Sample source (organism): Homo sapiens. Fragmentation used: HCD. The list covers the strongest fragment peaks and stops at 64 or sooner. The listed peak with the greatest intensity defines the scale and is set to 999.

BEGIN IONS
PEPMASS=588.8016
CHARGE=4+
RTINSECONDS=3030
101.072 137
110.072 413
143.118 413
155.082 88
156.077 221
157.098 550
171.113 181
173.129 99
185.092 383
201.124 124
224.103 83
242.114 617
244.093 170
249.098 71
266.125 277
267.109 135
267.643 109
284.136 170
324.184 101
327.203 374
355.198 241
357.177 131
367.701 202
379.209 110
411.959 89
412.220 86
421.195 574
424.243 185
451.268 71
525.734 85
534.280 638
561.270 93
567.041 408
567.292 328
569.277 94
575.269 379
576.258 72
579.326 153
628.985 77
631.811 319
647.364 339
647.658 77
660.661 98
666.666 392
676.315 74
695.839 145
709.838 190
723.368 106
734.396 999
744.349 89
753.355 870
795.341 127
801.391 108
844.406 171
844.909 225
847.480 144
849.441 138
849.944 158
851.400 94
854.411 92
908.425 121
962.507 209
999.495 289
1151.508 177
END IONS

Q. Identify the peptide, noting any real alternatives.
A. SPGLGGGEGGSHGVIQDLSILHQH, 0.99

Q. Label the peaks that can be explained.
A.
| m/z | ion |
|---|---|
| 101.072 | imm Q |
| 110.072 | imm H |
| 143.118 | internal-GL-CO |
| 155.082 | internal-PG |
| 156.077 | y_1 |
| 157.098 | a_2 |
| 171.113 | internal-GL |
| 173.129 | internal-LS-CO |
| 185.092 | b_2 |
| 201.124 | internal-LS |
| 224.103 | b_3-H2O |
| 242.114 | b_3 |
| 244.093 | internal-QD |
| 266.125 | y_2-H2O |
| 267.109 | y_2-NH3 |
| 267.643 | y_4²⁺ |
| 284.136 | y_2 |
| 324.184 | y_5²⁺ |
| 327.203 | a_4 |
| 355.198 | b_4 |
| 357.177 | internal-IQD |
| 367.701 | y_6²⁺ |
| 379.209 | internal-LHQ |
| 412.220 | b_5 |
| 421.195 | y_3 |
| 424.243 | y_7²⁺ |
| 451.268 | internal-SILH |
| 525.734 | b_13²⁺ |
| 534.280 | y_4 |
| 567.041 | y_23⁴⁺ |
| 567.292 | y_23⁴⁺ M+1 |
| 575.269 | b_14²⁺ |
| 631.811 | b_15²⁺ |
| 647.364 | y_5 |
| 647.658 | y_19³⁺ |
| 666.666 | y_20³⁺ |
| 695.839 | b_16²⁺ |
| 723.368 | y_22³⁺ |
| 734.396 | y_6 |
| 744.349 | b_17-H2O²⁺ |
| 753.355 | b_17²⁺ |
| 844.406 | b_19-H2O²⁺ |
| 844.909 | b_19-H2O²⁺ M+1 |
| 847.480 | y_7 |
| 849.441 | y_16²⁺ |
| 849.944 | y_16²⁺ M+1 |
| 962.507 | y_8 |
| 999.495 | y_20²⁺ |